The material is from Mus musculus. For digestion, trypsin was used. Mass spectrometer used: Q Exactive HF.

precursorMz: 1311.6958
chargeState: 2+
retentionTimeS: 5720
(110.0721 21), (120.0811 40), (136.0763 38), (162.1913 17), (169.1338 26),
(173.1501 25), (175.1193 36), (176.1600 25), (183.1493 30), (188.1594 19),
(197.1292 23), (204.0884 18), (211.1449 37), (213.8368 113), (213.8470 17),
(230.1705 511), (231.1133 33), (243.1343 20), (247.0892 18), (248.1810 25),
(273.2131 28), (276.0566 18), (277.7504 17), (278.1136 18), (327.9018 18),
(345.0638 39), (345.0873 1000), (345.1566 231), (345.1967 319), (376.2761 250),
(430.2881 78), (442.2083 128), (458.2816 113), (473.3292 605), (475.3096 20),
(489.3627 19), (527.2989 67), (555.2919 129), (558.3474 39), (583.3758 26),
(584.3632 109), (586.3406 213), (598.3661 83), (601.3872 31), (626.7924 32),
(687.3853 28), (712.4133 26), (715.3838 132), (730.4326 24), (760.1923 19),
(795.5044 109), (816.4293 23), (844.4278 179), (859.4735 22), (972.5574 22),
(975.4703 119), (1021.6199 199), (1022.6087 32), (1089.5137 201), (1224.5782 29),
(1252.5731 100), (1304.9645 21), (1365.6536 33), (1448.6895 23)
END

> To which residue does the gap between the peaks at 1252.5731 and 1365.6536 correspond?
Subtraction gives 113.0805, which matches the residue mass of leucine or isoleucine (L/I) (113.0841).

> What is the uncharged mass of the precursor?
By the relation M = (m/z − 1.00728) × 2, M is 2621.377 Da.

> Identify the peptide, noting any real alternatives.
[TMT6plex]-DLQEEMNYITAIIEEQPK[TMT6plex] (0.99)

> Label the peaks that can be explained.
136.08 → imm(Y)
230.17 → cleaved tag
243.13 → int(IE)
278.11 → int(NY)
345.20 → b1
376.28 → y1
430.29 → a2
458.28 → b2
473.33 → y2
558.35 → a3
583.38 → y3-18
584.36 → y3-17
586.34 → b3
601.39 → y3
687.39 → a4
712.41 → y4-18
715.38 → b4
730.43 → y4
816.43 → a5
844.43 → b5
859.47 → y5
972.56 → y6
975.47 → b6
1089.51 → b7
1224.58 → a8
1252.57 → b8
1365.65 → b9
1448.69 → b10-18

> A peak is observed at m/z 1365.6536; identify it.
That peak, m/z 1365.6536, is b9: the first 9 residues (DLQEEMNYI), charge 1+.